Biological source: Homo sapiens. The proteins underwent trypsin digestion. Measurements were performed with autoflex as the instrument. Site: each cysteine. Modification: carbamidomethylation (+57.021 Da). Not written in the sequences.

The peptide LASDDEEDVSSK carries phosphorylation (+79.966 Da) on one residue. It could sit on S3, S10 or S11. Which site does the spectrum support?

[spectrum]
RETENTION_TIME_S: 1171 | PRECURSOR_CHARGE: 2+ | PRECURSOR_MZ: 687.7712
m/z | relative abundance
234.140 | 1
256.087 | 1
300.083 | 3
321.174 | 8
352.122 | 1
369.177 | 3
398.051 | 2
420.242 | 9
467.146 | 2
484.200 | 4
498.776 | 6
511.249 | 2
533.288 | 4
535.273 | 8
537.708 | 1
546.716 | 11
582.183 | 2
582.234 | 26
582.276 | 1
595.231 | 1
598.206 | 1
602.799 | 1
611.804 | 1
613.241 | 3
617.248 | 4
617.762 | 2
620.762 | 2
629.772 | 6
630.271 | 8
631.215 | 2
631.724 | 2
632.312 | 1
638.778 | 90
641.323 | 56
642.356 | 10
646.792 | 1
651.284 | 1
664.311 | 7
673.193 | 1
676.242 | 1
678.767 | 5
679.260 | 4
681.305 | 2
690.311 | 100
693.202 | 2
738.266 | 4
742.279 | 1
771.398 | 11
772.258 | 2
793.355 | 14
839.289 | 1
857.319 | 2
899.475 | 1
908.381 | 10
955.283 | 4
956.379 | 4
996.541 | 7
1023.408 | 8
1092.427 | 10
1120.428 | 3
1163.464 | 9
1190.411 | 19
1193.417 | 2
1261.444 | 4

S3 carries the modification: LAS[+79.9663]DDEEDVSSK. y4 at 420.242, y7 at 793.355 and y8 at 908.381 can be matched with the modification on S3, but not with it on S10. The observation of y4 at 420.242, y7 at 793.355 and y8 at 908.381 is consistent with S3 and inconsistent with S11.

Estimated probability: 0.99
Assignments:
p-98^2	638.778
y11-98^2	582.234
y10	1190.411
y7	793.355
y10-98^2	546.716
y10-98	1092.427
y8	908.381
y4	420.242
y11-98	1163.464
y5	535.273
y9	1023.408
y3	321.174
y6	664.311
p-18^2	678.767
b9-98	956.379
y11	1261.444
b5-98	484.200
b8	955.283
p-17^2	679.260
b6-98	613.241
b4-98	369.177
b8-98	857.319
b5	582.183
y11^2	631.215
b4	467.146
b6-18	693.202
b3	352.122
b7-98	742.279